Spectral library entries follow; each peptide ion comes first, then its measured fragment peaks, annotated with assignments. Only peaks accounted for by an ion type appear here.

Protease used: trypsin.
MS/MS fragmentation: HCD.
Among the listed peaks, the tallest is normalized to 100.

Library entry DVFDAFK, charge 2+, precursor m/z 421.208
<peaks>
147.113  10% <y1>
187.108  100% <a2>
215.103  7% <b2>
235.108  3% <FD-CO internal>
263.102  20% <FD internal>
276.170  3% <y2-H2O>
294.180  19% <y2>
334.139  27% <FDA internal>
334.177  1% <a3>
365.218  14% <y3>
480.244  13% <y4>
627.312  44% <y5>
</peaks>
Conf.: 0.99

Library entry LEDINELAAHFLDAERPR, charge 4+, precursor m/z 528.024
<peaks>
201.123  73% <DI-CO internal>
209.103  8% <AH internal>
215.139  75% <a2>
216.097  9% <NE-CO internal>
226.082  10% <NE-H2O internal>
227.066  9% <ED-H2O internal>
228.133  8% <IN internal>
229.118  12% <DI internal>
243.134  27% <b2>
244.092  28% <NE internal>
245.076  16% <ED internal>
272.172  11% <y2>
280.140  8% <AAH internal>
314.679  27% <y5^2>
340.150  7% <b3-H2O>
343.162  8% <DIN internal>
357.176  15% <INE internal>
358.158  16% <b3>
380.867  4% <y9^3>
428.276  11% <y3>
465.923  8% <y12^3>
472.204  8% <EDIN internal>
502.267  17% <y8^2>
513.247  5% <HFLD internal>
546.950  4% <y14^3>
562.289  5% <y9-NH3^2>
570.799  23% <y9^2>
571.299  25% <y9^2 isotope>
606.317  55% <y10^2>
611.327  4% <y5-NH3>
628.351  32% <y5>
641.836  99% <y11^2>
698.378  69% <y12^2>
753.896  11% <y13-H2O^2>
754.393  12% <y13-NH3^2>
762.900  49% <y13^2>
811.406  23% <y14-NH3^2>
819.920  100% <y14^2>
839.440  8% <y7-NH3>
856.461  5% <y7>
876.462  4% <y15^2>
1003.530  12% <y8>
</peaks>
Conf.: 0.99

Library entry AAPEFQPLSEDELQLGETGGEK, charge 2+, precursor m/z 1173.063
<peaks>
199.108  10% <PE-CO internal>
227.103  39% <PE internal>
240.135  3% <b3>
276.133  6% <FQ internal>
298.140  2% <APE internal>
333.177  3% <y3>
369.177  5% <b4>
374.171  24% <PEF internal>
390.200  6% <y4>
445.209  4% <APEF internal>
488.252  7% <a5>
491.247  15% <y5>
502.230  41% <PEFQ internal>
516.247  11% <b5>
542.246  3% <PLSED internal>
599.283  3% <PEFQP internal>
616.311  5% <a6>
620.292  5% <y6>
627.281  3% <b6-NH3>
644.303  13% <b6>
677.309  27% <y7>
712.370  4% <PEFQPL internal>
790.394  19% <y8>
851.414  9% <y16^2>
901.421  5% <y9-NH3>
906.435  4% <y17-H2O^2>
906.939  5% <y17-NH3^2>
918.455  9% <y9>
1031.533  11% <y10>
1093.515  4% <y20-NH3^2>
1102.025  13% <y20^2>
1160.579  8% <y11>
1275.611  9% <y12>
1404.647  9% <y13>
1491.681  20% <y14>
1555.733  3% <b14>
1604.768  7% <y15>
1683.806  7% <y16-H2O>
1684.785  7% <y16-NH3>
1701.822  100% <y16>
1812.867  11% <y17-NH3>
1829.874  4% <y17>
1976.938  4% <y18>
1977.941  6% <y18 isotope>
</peaks>
Conf.: 0.99